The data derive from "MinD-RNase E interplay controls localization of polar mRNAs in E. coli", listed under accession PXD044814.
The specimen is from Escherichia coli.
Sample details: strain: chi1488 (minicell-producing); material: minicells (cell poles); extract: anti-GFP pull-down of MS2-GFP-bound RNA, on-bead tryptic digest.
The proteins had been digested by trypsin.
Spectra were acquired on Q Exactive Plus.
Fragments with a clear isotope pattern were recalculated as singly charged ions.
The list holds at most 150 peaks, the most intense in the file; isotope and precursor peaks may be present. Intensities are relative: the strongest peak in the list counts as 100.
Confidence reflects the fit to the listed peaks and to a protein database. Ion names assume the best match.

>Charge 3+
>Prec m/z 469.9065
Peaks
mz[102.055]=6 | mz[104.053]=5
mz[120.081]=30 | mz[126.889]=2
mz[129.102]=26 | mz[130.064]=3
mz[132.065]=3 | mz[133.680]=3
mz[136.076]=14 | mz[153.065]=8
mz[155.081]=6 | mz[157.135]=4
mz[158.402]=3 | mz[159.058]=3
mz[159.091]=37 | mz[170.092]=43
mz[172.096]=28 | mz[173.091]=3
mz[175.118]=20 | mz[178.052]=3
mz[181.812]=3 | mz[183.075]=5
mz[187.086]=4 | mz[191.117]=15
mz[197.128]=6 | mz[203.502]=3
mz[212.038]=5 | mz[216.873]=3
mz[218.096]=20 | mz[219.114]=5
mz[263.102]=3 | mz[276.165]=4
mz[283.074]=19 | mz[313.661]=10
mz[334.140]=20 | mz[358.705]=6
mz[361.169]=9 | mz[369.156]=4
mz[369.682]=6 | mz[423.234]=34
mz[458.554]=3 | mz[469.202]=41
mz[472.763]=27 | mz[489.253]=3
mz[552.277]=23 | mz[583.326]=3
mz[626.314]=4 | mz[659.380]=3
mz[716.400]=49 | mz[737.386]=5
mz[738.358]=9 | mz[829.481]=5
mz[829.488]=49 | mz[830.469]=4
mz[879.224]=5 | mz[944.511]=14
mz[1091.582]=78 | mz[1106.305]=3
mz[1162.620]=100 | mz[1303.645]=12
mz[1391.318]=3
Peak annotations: y1 +R = 175.12, y5 = 659.38, y6 +G = 716.40, y6++ = 358.71, y7 +L = 829.49, y8 +D = 944.51, y8++ = 472.76, y9 +F = 1091.58, y10 +A = 1162.62, a2 = 218.10, internal-AF-CO = 191.12, internal-AF = 219.11, internal-FD = 263.10, internal-AFD = 334.14, immonium E = 102.06, immonium M = 104.05, immonium F = 120.08
Top hit: NMAFDLGEKNIR, 99%
Share of listed intensity explained: 51%
Backbone bonds with an ion: 7 of 11
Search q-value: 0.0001
Protein match: 7alpha-hydroxysteroid dehydrogenase (hdhA, P0AET9)
Protein's organism: Escherichia coli